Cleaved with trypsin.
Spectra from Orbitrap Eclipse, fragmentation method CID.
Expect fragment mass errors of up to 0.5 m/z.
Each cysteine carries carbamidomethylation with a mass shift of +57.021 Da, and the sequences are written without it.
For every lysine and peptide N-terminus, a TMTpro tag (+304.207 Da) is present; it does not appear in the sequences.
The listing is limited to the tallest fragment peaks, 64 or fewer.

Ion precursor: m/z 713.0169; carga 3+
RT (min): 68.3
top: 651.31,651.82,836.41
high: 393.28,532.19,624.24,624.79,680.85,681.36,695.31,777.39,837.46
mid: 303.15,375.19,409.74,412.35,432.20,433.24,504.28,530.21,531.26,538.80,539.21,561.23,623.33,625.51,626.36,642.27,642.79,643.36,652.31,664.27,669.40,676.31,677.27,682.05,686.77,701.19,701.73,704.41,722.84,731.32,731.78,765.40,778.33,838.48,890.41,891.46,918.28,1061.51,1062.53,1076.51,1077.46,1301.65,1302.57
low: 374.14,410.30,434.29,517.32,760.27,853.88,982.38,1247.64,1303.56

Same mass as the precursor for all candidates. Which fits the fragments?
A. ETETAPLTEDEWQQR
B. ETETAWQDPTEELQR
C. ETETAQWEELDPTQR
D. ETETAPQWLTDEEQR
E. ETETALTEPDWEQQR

It is D, ETETAPQWLTDEEQR. How many b and y ions does each candidate match? 9 for A, 8 for B, 8 for C, 17 for D and 9 for E.

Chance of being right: 0.99
Annotation: 303.15 y2 | 432.20 y3 | 434.29 b1 | 517.32 b2-H2O | 531.26 b7 2+ | 538.80 y8 2+ | 561.23 y4 | 624.79 b8 2+ | 642.27 y10-H2O 2+ | 651.31 y10 2+ | 664.27 b3 | 676.31 y5 | 677.27 y5 isotope | 680.85 b9 2+ | 686.77 y11 2+ | 731.32 b10 2+ | 760.27 y6-NH3 | 765.40 b4 | 777.39 y6 | 778.33 y6 isotope | 836.41 b5 | 837.46 b5 isotope | 853.88 b12 2+ | 890.41 y7 | 891.46 y7 isotope | 1061.51 b7 | 1062.53 b7 isotope | 1076.51 y8 | 1077.46 y8 isotope | 1247.64 b8 | 1301.65 y10 | 1302.57 y10 isotope